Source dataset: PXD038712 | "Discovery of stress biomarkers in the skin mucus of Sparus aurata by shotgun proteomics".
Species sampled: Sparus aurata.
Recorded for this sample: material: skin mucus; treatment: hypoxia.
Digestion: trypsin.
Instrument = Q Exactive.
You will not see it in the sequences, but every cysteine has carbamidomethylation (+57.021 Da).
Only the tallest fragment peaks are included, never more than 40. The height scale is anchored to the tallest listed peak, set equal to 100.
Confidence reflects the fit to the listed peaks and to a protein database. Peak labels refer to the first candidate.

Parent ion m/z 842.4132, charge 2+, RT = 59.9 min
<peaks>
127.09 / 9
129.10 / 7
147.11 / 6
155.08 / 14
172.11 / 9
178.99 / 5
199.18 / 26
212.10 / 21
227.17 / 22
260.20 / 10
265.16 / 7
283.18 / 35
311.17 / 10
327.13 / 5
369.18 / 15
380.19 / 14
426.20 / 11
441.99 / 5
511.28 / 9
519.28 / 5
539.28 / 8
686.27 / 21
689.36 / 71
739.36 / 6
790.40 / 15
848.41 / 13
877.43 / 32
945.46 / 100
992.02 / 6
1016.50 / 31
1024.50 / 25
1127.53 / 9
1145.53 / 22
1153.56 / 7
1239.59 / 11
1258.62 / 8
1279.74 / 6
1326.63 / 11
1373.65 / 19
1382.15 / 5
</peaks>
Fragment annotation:
945.46  y11
283.18  a4
1016.50  y12
1145.53  y13
212.10  b3
1373.65  y15
369.18  PGVD internal
155.08  b2
848.41  y10
426.20  b5
260.20  y2
311.17  b4
511.28  a6
1127.53  y13-H2O
127.09  a2
1258.62  y14
539.28  b6
129.10  y1-H2O
739.36  b8
147.11  y1
519.28  y5
Proposed peptide: GPGVDIEAPGTGGGGSDLK (near certain)
Modifications: none | Chemical formula: C70H114N20O28 | Calculated mass: 1682.8111 Da | Precursor mass error: +0.4 ppm | Share of listed intensity explained: 55% | Bond coverage: 11 of 18 | Order not shown by the fragments: G1-P2, G10-G14, G15-D17